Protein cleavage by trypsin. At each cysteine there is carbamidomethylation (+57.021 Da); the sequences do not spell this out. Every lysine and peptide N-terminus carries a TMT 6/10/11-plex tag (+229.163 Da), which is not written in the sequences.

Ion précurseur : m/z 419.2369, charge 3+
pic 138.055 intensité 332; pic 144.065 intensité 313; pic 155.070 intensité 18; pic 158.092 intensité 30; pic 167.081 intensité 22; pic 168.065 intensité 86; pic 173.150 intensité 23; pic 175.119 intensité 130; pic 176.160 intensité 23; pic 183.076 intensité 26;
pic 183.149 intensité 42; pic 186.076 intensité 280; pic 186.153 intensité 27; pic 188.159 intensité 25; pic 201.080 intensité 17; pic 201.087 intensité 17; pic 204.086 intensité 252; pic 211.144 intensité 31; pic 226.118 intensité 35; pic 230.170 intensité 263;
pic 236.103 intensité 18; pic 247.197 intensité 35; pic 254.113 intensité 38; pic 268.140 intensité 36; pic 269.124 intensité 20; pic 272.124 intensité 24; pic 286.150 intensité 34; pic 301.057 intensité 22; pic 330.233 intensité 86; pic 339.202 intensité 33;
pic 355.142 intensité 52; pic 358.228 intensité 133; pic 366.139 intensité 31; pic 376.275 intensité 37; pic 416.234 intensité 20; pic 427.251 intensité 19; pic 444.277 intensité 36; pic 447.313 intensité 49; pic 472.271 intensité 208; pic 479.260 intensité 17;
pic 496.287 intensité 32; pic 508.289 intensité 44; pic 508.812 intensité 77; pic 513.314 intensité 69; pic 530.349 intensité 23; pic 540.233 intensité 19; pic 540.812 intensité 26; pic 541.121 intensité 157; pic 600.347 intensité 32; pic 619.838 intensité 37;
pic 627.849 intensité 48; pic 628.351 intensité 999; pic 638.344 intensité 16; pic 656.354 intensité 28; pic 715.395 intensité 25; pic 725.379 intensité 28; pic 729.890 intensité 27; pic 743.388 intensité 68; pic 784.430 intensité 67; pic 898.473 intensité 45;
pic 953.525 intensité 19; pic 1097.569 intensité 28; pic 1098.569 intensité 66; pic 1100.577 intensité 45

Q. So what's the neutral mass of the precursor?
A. Take the m/z, subtract 1.00728, multiply what remains by 3, and you get 1254.689 Da.

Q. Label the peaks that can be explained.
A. {"y(1)-NH3": 158.092, "y(1)": 175.119, "tag ion": 230.170, "internal-PSS-H2O": 254.113, "internal-PSS": 272.124, "y(2)-NH3": 286.150, "a(1)": 330.233, "internal-PLQ": 339.202, "b(1)": 358.228, "a(2)": 444.277, "b(2)": 472.271, "y(4)-NH3": 496.287, "y(4)": 513.314, "y(5)": 600.347, "parent++": 628.351, "b(4)-H2O": 638.344, "b(4)": 656.354, "a(5)": 715.395, "b(5)-H2O": 725.379, "b(5)": 743.388, "y(7)": 784.430, "y(8)": 898.473, "b(7)": 953.525}

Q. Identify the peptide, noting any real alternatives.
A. QNPSSPLQR, confident, 99%

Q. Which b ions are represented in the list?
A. b1, b2, b4, b5 and b7.